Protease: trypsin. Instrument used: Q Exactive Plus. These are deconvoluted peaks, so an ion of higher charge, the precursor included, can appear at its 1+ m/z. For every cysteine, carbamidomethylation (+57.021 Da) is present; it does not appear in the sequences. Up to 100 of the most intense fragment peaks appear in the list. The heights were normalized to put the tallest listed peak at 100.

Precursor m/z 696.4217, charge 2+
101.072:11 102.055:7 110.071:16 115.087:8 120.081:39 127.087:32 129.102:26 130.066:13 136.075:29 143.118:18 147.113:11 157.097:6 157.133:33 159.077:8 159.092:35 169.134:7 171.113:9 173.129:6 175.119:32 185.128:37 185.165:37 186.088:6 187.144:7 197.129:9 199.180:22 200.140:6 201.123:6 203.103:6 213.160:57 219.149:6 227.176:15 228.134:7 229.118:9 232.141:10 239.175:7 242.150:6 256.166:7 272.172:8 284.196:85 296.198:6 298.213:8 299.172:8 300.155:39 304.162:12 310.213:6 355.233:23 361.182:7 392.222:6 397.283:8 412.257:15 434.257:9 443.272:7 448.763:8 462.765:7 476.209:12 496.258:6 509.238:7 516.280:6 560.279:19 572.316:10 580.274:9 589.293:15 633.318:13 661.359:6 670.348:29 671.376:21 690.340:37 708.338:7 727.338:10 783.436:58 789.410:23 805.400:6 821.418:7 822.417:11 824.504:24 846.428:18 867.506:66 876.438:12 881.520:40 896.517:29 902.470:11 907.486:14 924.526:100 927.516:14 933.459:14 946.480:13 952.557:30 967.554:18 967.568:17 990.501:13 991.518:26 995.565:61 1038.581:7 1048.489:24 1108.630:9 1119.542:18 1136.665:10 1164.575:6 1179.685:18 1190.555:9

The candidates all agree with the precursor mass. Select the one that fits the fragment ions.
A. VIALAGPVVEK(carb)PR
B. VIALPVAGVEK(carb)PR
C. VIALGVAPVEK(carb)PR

Candidate A.

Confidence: high, 90%
Fragment annotation:
924.526 → y8
284.196 → b3
867.506 → y7
995.565 → y9
213.160 → b2
185.165 → a2
175.119 → y1
1179.685 → y11
572.316 → y4
434.257 → y7++
397.283 → b4
298.213 → int. IAL
272.172 → y2
256.166 → int. ALA
443.272 → y3
102.055 → imm(E)
462.765 → y8++
296.198 → int. PVV
242.150 → int. LAG